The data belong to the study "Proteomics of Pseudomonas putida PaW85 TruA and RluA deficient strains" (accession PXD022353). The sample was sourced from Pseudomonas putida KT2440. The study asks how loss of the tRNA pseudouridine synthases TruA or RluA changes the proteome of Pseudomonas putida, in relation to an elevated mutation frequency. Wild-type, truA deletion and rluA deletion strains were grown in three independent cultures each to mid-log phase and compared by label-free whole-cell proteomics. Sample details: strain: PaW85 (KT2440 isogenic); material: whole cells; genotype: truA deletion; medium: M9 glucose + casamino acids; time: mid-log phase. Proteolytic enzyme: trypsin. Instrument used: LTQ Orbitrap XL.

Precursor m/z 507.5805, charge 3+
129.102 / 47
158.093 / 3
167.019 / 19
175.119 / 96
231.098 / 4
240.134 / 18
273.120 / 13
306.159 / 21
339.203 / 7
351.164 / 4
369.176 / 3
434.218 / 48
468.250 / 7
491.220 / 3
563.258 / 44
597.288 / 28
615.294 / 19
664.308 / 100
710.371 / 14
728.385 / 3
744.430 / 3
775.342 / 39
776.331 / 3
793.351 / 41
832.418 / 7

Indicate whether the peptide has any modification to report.
The answer is no.

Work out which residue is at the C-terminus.
R = arginine.

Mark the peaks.
175.119 -> y1 +R, 306.159 -> y2 +M, 434.218 -> y3 +Q, 563.258 -> y4 +E, 664.308 -> y5 +T, 793.351 -> y6 +E, 615.294 -> b5, 728.385 -> b6 +I, 158.093 -> y1-NH3, 775.342 -> y6-H2O, 776.331 -> y6-NH3, 240.134 -> b2-H2O, 339.203 -> b3-H2O, 468.250 -> b4-H2O, 597.288 -> b5-H2O, 710.371 -> b6-H2O, 231.098 -> internal ET

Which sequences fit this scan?
EKVEEIETEQMR (prob. 99%)